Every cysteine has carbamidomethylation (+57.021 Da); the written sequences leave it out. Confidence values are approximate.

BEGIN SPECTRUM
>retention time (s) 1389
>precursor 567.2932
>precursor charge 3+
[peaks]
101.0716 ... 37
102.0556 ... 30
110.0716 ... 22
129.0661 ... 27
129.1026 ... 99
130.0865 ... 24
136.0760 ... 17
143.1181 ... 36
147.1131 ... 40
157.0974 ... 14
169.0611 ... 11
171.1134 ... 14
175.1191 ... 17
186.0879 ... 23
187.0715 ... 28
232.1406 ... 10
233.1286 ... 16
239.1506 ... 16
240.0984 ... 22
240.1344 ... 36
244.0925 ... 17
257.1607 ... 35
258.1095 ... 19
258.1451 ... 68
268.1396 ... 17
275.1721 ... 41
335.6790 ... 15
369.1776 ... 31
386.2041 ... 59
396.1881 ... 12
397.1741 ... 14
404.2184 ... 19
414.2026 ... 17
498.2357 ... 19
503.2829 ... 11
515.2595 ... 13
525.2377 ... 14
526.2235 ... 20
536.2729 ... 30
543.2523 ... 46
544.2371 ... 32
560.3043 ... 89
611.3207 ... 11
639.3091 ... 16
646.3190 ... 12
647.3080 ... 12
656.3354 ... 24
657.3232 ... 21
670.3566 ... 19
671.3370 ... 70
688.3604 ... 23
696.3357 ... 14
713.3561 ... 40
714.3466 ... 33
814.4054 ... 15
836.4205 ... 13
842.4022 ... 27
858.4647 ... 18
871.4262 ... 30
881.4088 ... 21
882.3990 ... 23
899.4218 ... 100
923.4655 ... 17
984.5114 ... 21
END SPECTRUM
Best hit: QREELGQ(+0.98)GLQGVEQK
Match confidence: 85%
Runners-up: Q(+0.98)REELGQGLQGVEQK 10%
The fragments leave the site open.
Molecular formula: C70H118N22O27
Monoisotopic mass: 1698.8537 Da
Precursor error: +2.4 ppm
Bond coverage: 11 of 14
Species: Homo sapiens
Neutral mass: 1698.858 Da
Stretches of unproven order: Q1-E4
Fragment assignments under the best match: {"a_1": 101.0716, "Imm-E": 102.0556, "y_1-H2O": 129.1026, "y_1-NH3": 130.0865, "internal-LG-CO": 143.1181, "y_1": 147.1131, "internal-GV": 157.0974, "internal-LG": 171.1134, "internal-QG": 186.0879, "internal-GQ(+0.98)": 187.0715, "internal-EQ-H2O": 240.0984, "internal-GQ(+0.98)G": 244.0925, "y_2-H2O": 257.1607, "internal-EQ": 258.1095, "y_2-NH3": 258.1451, "b_2-NH3": 268.1396, "y_2": 275.1721, "y_6-H2O++": 335.6790, "y_3-H2O": 386.2041, "y_3": 404.2184, "y_4": 503.2829, "a_4": 515.2595, "b_4-H2O": 525.2377, "b_4-NH3": 526.2235, "b_4": 543.2523, "y_5": 560.3043, "b_5-NH3": 639.3091, "b_5": 656.3354, "y_6-H2O": 670.3566, "y_6-NH3": 671.3370, "y_6": 688.3604, "b_6-NH3": 696.3357, "b_6": 713.3561, "a_7": 814.4054, "b_7": 842.4022, "y_8": 858.4647, "a_8": 871.4262, "b_8-H2O": 881.4088, "b_8-NH3": 882.3990, "b_8": 899.4218}

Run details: Source organism: Homo sapiens. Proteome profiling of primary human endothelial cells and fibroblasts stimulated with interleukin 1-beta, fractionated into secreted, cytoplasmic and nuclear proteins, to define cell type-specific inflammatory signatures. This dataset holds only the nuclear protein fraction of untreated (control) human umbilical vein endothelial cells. Experimental condition: strain: primary human umbilical vein endothelial cells (HUVEC); material: cells; extract: nuclear protein fraction; treatment: untreated control; method: Q Exactive, data-dependent label-free. The peptides come from proteins digested with trypsin. Fragmented by HCD.